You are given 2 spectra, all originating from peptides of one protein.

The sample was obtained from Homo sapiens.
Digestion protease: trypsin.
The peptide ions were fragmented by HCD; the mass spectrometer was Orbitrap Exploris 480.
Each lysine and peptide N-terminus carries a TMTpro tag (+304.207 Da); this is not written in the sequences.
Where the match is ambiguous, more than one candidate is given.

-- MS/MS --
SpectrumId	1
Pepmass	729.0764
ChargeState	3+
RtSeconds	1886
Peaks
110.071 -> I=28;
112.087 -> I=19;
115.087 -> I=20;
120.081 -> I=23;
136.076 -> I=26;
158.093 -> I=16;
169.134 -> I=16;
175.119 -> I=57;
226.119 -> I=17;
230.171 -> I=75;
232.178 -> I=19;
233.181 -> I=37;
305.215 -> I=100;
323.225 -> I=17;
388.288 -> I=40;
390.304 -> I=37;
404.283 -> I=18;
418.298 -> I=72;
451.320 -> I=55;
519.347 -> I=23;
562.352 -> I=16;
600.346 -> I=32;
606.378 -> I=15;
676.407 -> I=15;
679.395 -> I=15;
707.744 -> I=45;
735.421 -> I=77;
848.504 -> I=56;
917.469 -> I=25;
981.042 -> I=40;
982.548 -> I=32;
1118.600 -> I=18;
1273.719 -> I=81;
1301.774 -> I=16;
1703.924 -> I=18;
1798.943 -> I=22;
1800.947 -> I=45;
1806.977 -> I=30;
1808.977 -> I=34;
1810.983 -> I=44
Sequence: ITSEIPQTERM(+15.99)QK
ID confidence: high
Assignments: {"112.087": "immonium R-NH3", "305.215": "cleaved tag", "390.304": "a1", "418.298": "b1", "451.320": "y1", "519.347": "b2", "562.352": "y2-NH3", "606.378": "b3", "707.744": "precursor-CH4SO+++", "735.421": "b4", "848.504": "b5", "1273.719": "y8-CH4SO", "1703.924": "y12-CH4SO"}

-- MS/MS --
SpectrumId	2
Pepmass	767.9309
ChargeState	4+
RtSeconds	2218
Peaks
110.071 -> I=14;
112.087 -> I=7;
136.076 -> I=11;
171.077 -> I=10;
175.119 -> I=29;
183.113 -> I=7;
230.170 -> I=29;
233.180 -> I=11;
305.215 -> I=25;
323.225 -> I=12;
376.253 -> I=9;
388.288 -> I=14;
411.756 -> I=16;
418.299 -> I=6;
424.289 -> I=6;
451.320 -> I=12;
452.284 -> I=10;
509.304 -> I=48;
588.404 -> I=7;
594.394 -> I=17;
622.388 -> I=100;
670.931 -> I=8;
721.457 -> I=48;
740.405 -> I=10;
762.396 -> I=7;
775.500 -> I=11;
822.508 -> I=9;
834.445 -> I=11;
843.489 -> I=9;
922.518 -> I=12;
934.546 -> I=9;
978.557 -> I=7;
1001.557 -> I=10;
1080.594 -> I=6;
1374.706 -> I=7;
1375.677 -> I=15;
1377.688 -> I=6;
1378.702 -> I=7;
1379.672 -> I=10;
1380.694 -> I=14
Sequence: FGIVTSSAGTGTTEDTEAKKR
ID confidence: high
Assignments: {"112.087": "immonium R-NH3", "175.119": "y1", "305.215": "cleaved tag", "424.289": "a1", "452.284": "b1", "509.304": "b2", "594.394": "a3", "622.388": "b3", "670.931": "y6++", "721.457": "b4", "822.508": "b5", "843.489": "y9++", "922.518": "y11++", "978.557": "b7-H2O", "1001.557": "y13++", "1080.594": "y15++"}

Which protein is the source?
SAP domain-containing ribonucleoprotein (SARNP, P82979).

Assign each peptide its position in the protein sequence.
ITSEIPQTERMQK (93-105), FGIVTSSAGTGTTEDTEAKKR (181-201).

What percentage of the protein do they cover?
Sequence coverage: 34/210 residues, 16%.